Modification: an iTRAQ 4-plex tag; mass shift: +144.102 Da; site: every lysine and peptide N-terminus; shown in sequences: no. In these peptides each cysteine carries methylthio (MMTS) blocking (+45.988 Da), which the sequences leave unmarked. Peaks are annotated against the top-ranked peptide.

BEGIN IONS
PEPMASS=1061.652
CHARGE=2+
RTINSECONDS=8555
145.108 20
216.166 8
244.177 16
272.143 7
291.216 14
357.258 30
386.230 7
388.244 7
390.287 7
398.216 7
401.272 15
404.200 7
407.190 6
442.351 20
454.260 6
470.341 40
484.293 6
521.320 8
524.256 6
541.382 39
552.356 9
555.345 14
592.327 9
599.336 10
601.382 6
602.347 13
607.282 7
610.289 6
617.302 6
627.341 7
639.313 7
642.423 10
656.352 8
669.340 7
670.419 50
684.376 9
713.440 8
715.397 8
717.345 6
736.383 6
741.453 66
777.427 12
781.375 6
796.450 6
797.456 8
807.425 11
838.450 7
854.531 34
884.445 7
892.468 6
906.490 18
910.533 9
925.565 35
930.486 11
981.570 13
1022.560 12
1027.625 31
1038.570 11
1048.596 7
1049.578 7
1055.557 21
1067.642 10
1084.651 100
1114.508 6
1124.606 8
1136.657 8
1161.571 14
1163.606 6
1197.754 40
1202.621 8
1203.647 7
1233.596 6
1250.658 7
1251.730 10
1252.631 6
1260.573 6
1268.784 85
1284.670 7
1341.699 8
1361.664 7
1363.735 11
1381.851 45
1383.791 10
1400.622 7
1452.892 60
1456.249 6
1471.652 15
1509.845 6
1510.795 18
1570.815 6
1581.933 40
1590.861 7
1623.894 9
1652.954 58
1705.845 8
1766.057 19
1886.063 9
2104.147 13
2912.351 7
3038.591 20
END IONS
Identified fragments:
1027.625 y8
1084.651 y9
1197.754 y10
1268.784 y11
1381.851 y12
1452.892 y13
1581.933 y14
1652.954 y15
1766.057 y16
244.177 b1
357.258 b2
470.341 b3
541.382 b4
670.419 b5
741.453 b6
854.531 b7
925.565 b8
1067.642 y9-17
1251.730 y11-17
442.351 a3
642.423 a5
484.293 int(GPGK)
145.108 whole tag
Proposed peptide: VLLAEAIAIGPGKAELLR (confidence 99%)
Modified residues: only the fixed ones
Calculated mass: 2121.3129 Da
Share of listed intensity explained: 56%
Backbone bonds with an ion: 10 of 17
Taxon: Acidithiobacillus ferrooxidans
Measured neutral mass: 2121.289 Da
Residues the ladder does not order: P11-R18

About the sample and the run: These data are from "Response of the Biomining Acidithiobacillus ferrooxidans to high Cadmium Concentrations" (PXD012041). The sample was prepared from Acidithiobacillus ferrooxidans ATCC 53993. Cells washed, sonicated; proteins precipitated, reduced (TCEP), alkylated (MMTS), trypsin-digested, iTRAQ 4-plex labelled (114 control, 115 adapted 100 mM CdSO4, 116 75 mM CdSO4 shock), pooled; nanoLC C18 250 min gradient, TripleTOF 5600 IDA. The peptides result from digestion with trypsin. Source instrument: TripleTOF 5600.